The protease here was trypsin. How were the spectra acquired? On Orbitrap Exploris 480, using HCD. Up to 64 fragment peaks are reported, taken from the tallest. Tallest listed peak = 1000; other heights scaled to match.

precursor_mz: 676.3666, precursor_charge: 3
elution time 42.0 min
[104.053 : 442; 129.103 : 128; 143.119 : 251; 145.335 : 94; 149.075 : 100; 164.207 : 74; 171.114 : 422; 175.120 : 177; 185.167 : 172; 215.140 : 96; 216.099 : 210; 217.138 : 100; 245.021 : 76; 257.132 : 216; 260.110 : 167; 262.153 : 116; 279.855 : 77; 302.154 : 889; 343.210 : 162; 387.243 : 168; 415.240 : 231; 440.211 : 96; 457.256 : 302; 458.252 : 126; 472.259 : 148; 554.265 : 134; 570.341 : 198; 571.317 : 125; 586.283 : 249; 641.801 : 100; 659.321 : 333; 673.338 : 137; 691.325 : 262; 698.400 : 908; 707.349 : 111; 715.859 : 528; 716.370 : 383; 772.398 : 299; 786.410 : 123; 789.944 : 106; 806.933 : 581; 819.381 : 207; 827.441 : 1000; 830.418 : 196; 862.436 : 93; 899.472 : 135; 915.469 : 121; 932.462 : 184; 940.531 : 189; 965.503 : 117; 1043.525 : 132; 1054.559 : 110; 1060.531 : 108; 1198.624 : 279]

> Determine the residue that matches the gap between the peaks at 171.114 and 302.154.
gap=131.040; residue=methionine (M); residue mass=131.040

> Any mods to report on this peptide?
No modifications to list.

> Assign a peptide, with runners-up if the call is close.
AVMIPGFLGSNIEGALNPAR
How sure: confident

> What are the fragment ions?
- y(1) +R, 175.120
- y(3) +PA, 343.210
- y(4) +N, 457.256
- y(5) +L, 570.341
- y(7) +GA, 698.400
- y(8) +E, 827.441
- y(9) +I, 940.531
- y(10) +N, 1054.559
- y(12) +GS, 1198.624
- y(16)++, 806.933
- b(2) +AV, 171.114
- b(3) +M, 302.154
- b(4) +I, 415.240
- a(2), 143.119
- a(4), 387.243
- int(PGFLG), 472.259
- immonium M, 104.053
Further peaks fit a co-eluting peptide: MQIKAEEISQIIEQQIQHYESR (4+, m/z 676.10): b(2) 260.110, y(2) 262.153, y(6) 819.381, b(7) 830.418, y(7) 932.462, y(8) 1060.531